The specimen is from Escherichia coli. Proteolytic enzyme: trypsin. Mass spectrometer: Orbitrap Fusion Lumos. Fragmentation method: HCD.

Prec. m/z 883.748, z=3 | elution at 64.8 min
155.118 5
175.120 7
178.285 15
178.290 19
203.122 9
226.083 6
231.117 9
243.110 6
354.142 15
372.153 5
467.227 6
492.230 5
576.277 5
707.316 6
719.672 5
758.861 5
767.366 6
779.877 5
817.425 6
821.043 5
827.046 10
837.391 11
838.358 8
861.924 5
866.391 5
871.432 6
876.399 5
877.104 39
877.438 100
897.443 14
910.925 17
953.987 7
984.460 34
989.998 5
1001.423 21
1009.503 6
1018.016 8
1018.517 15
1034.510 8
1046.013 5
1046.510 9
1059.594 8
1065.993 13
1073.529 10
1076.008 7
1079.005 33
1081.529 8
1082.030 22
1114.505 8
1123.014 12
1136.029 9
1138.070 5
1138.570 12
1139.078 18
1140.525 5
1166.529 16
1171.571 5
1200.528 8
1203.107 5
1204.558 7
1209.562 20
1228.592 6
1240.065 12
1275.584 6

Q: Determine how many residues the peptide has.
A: Residue count: 23.

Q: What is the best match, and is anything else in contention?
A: VAFSNYFFDTTQGHSQINGC(cam)TVR
Match probability: 99%
Close rivals: none

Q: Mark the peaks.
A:
| m/z | ion |
|---|---|
| 175.120 | y(1) |
| 1034.510 | y(9) |
| 1171.571 | y(10) |
| 1228.592 | y(11) |
| 779.877 | y(14)++ |
| 837.391 | y(15)++ |
| 910.925 | y(16)++ |
| 984.460 | y(17)++ |
| 1065.993 | y(18)++ |
| 1123.014 | y(19)++ |
| 1166.529 | y(20)++ |
| 1240.065 | y(21)++ |
| 827.046 | y(21)+++ |
| 1275.584 | y(22)++ |
| 1114.505 | y(19)-NH3++ |